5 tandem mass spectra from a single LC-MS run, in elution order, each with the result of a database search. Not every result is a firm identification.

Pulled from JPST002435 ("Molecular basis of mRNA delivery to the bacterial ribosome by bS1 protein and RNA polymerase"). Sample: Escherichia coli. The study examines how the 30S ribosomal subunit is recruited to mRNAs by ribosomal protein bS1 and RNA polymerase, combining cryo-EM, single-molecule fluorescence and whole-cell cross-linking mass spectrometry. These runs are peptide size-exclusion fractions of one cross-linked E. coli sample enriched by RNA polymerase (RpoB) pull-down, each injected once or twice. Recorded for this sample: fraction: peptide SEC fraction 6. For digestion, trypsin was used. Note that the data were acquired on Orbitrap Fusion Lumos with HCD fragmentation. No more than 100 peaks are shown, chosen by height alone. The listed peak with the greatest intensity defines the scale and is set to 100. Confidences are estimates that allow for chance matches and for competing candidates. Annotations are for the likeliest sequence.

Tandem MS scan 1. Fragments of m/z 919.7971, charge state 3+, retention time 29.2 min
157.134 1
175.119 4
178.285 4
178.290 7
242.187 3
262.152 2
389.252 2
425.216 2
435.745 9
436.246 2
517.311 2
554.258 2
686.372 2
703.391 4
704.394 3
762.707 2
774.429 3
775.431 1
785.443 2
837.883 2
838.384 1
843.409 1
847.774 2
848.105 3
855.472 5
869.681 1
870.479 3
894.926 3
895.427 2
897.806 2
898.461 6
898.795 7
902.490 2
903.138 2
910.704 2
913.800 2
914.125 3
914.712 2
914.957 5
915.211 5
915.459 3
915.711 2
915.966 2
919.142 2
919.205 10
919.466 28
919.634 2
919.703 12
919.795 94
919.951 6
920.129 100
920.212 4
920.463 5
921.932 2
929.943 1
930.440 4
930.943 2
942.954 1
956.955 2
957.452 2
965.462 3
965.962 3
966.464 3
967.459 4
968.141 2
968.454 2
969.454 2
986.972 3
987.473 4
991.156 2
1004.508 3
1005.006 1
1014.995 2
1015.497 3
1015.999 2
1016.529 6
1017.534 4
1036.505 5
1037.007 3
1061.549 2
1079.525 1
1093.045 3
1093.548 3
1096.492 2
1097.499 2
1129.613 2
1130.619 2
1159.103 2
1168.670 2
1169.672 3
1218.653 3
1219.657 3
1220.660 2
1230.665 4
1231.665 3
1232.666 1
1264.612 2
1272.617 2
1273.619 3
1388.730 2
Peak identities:
175.12: y1 +R
870.48: y7
435.75: y7(2+)
986.97: y17(2+)
1036.51: y18(2+) +V
1093.05: y19(2+) +L
847.77: y22(3+) +LDK
686.37: b6
785.44: b7 +V
1004.51: y18-CH4SO(2+)
898.46: precursor-CH4SO(3+)
914.13: precursor-NH3(3+)
919.80: precursor(3+)
436.25: y7(2+)+i
848.11: y22(3+)+i
898.80: precursor-CH4SO(3+)+i
920.13: precursor(3+)+i
920.46: precursor(3+)+2i
987.47: y17(2+)+i
1005.01: y18-CH4SO(2+)+i
1037.01: y18(2+)+i
1093.55: y19(2+)+i
Best hit: TDLDKLVIEM[Oxidation]ETN[Ammonia-loss]GTIDPEEAIRR
Probability: 35%
Precursor neutral mass: 2756.369 Da

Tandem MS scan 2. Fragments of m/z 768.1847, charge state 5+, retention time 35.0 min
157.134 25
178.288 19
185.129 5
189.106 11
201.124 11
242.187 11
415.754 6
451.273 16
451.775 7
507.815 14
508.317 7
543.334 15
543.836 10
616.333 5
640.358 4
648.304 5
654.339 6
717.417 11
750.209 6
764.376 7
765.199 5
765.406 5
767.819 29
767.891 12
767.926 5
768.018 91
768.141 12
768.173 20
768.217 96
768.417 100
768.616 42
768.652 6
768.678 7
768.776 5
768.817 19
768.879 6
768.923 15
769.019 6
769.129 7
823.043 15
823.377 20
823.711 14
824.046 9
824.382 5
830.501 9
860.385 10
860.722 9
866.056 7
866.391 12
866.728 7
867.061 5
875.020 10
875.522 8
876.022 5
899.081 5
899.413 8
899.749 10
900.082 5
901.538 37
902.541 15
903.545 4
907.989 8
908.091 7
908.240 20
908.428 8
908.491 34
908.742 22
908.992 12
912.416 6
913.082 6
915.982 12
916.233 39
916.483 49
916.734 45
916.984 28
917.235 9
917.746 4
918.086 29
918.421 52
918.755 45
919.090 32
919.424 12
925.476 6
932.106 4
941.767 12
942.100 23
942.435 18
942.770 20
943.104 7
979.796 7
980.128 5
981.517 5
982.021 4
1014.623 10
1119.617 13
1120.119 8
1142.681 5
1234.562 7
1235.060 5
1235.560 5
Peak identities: -
Best hit: unassigned
Precursor neutral mass: 3835.887 Da

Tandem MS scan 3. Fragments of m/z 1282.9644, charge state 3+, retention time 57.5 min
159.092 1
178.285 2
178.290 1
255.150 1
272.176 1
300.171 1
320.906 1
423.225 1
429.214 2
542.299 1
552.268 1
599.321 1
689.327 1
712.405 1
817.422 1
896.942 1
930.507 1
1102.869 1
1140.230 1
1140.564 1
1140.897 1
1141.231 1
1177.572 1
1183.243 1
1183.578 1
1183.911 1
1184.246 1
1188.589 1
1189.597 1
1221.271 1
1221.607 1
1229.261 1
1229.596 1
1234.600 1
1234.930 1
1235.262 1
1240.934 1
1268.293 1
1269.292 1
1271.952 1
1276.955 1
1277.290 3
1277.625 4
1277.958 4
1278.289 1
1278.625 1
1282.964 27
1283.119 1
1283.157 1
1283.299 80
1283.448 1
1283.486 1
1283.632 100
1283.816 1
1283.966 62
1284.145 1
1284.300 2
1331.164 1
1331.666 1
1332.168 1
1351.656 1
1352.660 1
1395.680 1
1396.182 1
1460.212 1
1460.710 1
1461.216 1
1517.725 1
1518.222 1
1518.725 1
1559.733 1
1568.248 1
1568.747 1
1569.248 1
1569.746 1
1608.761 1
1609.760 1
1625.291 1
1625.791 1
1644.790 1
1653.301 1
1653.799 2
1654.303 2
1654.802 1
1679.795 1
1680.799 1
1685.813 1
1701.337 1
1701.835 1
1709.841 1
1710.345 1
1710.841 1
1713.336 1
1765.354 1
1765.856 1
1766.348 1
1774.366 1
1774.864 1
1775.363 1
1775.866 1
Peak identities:
423.23: y3 +FEK
552.27: y4 +E
689.33: y5 +H
817.42: y6 +K
930.51: y7 +L
1188.59: y9 +DE[Methyl]
1351.66: y10 +Y
1608.76: y12 +EQ
1679.80: y13 +A
896.94: y14(2+) +L
1331.16: y21(2+)
1395.68: y22(2+) +E
1460.21: y23(2+) +E
1517.73: y24(2+) +D
1568.25: y25(2+) +T
1653.30: y27(2+) +GL
1709.84: y28(2+) +L
1140.23: y28(3+)
1774.37: y29(2+) +E
1183.24: y29(3+)
300.17: b2 +WL
429.21: b3 +E
542.30: b4 +L
599.32: b5 +G
712.41: b6 +L
1774.86: y14-H2O
1559.73: y25-NH3(2+)
1644.79: y27-NH3(2+)
1701.34: y28-NH3(2+)
1765.35: y29-H2O(2+)
272.18: a2
1276.96: precursor-H2O(3+)
1277.29: precursor-NH3(3+)
1282.96: precursor(3+)
159.09: Imm-W
1140.56: y28(3+)+i
1140.90: y28(3+)+2i
1141.23: y28(3+)+3i
1183.58: y29(3+)+i
1183.91: y29(3+)+2i
1184.25: y29(3+)+3i
1189.60: y9+i
1277.63: precursor-NH3(3+)+i
1277.96: precursor-NH3(3+)+2i
1278.29: precursor-NH3(3+)+3i
1283.30: precursor(3+)+i
1283.63: precursor(3+)+2i
1283.97: precursor(3+)+3i
1331.67: y21(2+)+i
1332.17: y21(2+)+2i
1352.66: y10+i
1396.18: y22(2+)+i
1460.71: y23(2+)+i
1461.22: y23(2+)+2i
1518.22: y24(2+)+i
1518.73: y24(2+)+2i
1568.75: y25(2+)+i
1569.25: y25(2+)+2i
1569.75: y25(2+)+3i
1609.76: y12+i
1653.80: y27(2+)+i
1654.30: y27(2+)+2i
1654.80: y27(2+)+3i
1680.80: y13+i
1701.84: y28-NH3(2+)+i
1710.35: y28(2+)+i
1710.84: y28(2+)+2i
1765.86: y29-H2O(2+)+i
1766.35: y29-H2O(2+)+2i
1775.87: y14-H2O+i
Best hit: WLELGLTDEEKQNQLEQLAEQYDE[Methyl]LKHEFEK
Probability: 75%
Runners-up: WLELGLTDEEKQNQLEQLAEQYD[Methyl]ELKHEFEK (confidence 10%)
Species: Escherichia coli; Precursor neutral mass: 3845.871 Da

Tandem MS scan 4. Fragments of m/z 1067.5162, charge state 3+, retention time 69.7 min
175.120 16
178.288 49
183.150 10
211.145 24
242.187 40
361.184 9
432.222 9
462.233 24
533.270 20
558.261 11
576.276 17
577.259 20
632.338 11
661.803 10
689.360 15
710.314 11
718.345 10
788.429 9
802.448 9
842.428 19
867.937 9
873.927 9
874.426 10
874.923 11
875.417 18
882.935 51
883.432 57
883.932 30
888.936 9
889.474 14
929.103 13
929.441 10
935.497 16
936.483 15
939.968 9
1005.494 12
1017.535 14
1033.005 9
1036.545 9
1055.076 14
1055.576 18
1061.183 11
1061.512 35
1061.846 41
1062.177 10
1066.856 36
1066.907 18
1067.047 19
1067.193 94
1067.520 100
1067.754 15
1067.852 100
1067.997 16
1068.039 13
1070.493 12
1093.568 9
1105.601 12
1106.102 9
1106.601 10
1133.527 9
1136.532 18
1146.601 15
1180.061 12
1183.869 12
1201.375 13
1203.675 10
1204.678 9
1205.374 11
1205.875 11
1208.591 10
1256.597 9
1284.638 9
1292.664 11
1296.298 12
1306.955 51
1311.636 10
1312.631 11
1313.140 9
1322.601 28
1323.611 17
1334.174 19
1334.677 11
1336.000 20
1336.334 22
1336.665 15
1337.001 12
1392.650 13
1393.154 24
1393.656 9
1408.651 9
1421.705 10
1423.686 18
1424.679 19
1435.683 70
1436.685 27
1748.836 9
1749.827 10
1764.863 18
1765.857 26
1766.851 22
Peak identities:
175.12: y1 +R
462.23: y4 +GTE
576.28: y5 +N
689.36: y6 +I
788.43: y7 +V
935.50: y8 +F
1036.55: y9 +T
1093.57: y10 +G
1208.59: y11 +N[Deamidated]
1424.68: y13 +TD
1765.86: y16 +PLM
939.97: y17(2+) +I
1033.01: y19(2+) +GE
1180.06: y21(2+) +YM
842.43: b7
1005.49: b8 +Y
1136.53: b9 +M
1322.60: b11 +GE
661.80: b11(2+)
1435.68: b12 +I
718.35: b12(2+)
888.94: b15(2+) +PLM
1133.53: b20(2+)
558.26: y5-H2O
1748.84: y16-NH3
1061.51: precursor-H2O(3+)
1067.52: precursor(3+)
1061.85: precursor-H2O(3+)+i
1062.18: precursor-H2O(3+)+2i
1067.85: precursor(3+)+i
1323.61: b11+i
1436.69: b12+i
1749.83: y16-NH3+i
1766.85: y16+i
Best hit: DIKEQEVYMGEIPLMTDN[Deamidated]GTFVINGTER
Probability: 95%
Cleavages seen: 15 of 27; Species: Escherichia coli; Precursor neutral mass: 3199.527 Da

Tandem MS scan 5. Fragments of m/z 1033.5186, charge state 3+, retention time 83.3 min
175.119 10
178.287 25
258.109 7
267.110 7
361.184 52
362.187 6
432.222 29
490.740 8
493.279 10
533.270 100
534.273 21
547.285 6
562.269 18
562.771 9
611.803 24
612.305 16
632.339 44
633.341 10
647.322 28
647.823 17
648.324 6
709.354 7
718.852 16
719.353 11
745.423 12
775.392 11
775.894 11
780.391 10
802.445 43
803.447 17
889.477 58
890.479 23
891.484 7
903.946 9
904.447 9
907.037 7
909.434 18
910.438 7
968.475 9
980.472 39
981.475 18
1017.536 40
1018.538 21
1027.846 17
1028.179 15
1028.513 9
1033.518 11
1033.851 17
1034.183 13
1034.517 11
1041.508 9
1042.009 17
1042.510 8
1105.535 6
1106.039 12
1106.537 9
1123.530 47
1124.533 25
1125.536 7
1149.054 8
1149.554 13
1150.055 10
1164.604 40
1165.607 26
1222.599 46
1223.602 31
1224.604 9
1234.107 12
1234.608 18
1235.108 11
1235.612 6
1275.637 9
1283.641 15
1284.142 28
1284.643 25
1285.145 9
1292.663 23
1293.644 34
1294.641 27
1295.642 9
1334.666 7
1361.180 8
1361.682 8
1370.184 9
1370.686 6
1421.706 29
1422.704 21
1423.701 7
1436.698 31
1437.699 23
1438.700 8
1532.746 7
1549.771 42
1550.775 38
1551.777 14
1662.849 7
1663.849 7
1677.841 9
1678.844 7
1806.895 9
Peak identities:
175.12: y1 +R
361.18: y3 +GE
432.22: y4 +A
533.27: y5 +T
632.34: y6 +V
745.42: y7 +L
802.45: y8 +G
889.48: y9 +S
1017.54: y10 +Q
1164.60: y11 +F
1292.66: y12 +Q
1421.71: y13 +E
1662.85: y15 +IQ
267.11: b2 +HE
493.28: b4 +II
709.35: b6 +SE
780.39: b7 +A
909.43: b8 +E
980.47: b9 +A
490.74: b9(2+)
1123.53: b10 +E[Methyl]
562.27: b10(2+)
1222.60: b11 +V
611.80: b11(2+)
1293.64: b12 +A
647.32: b12(2+)
1436.70: b13 +E[Methyl]
718.85: b13(2+)
1549.77: b14 +I
775.39: b14(2+)
1677.84: b15 +Q
1806.90: b16 +E
903.95: b16(2+)
1041.51: b18(2+) +QF
1105.54: b19(2+) +Q
1149.05: b20(2+) +S
1234.11: b22(2+) +GL
1283.64: b23(2+) +V
1532.75: y14-NH3
1275.64: b12-H2O
1027.85: precursor-NH3(3+)
1033.52: precursor(3+)
258.11: internal QE
362.19: y3+i
534.27: y5+i
562.77: b10(2+)+i
612.31: b11(2+)+i
633.34: y6+i
647.82: b12(2+)+i
648.32: b12(2+)+2i
719.35: b13(2+)+i
775.89: b14(2+)+i
803.45: y8+i
890.48: y9+i
891.48: y9+2i
904.45: b16(2+)+i
910.44: b8+i
981.48: b9+i
1018.54: y10+i
1028.18: precursor-NH3(3+)+i
1028.51: precursor-NH3(3+)+2i
1033.85: precursor(3+)+i
1034.18: precursor(3+)+2i
1034.52: precursor(3+)+3i
1042.01: b18(2+)+i
1042.51: b18(2+)+2i
1106.04: b19(2+)+i
1106.54: b19(2+)+2i
1124.53: b10+i
1125.54: b10+2i
1149.55: b20(2+)+i
1150.06: b20(2+)+2i
1165.61: y11+i
1223.60: b11+i
1224.60: b11+2i
1234.61: b22(2+)+i
1235.11: b22(2+)+2i
1235.61: b22(2+)+3i
1284.14: b23(2+)+i
1284.64: b23(2+)+2i
1285.15: b23(2+)+3i
1294.64: b12+i
1295.64: b12+2i
1422.70: y13+i
1423.70: y13+2i
1437.70: b13+i
1438.70: b13+2i
1550.78: b14+i
1551.78: b14+2i
1663.85: y15+i
1678.84: b15+i
Best hit: HEIISEAEAE[Methyl]VAE[Methyl]IQEQFQSGLVTAGER
Probability: 90%
Cleavages seen: 23 of 27; Species: Escherichia coli; Precursor neutral mass: 3097.534 Da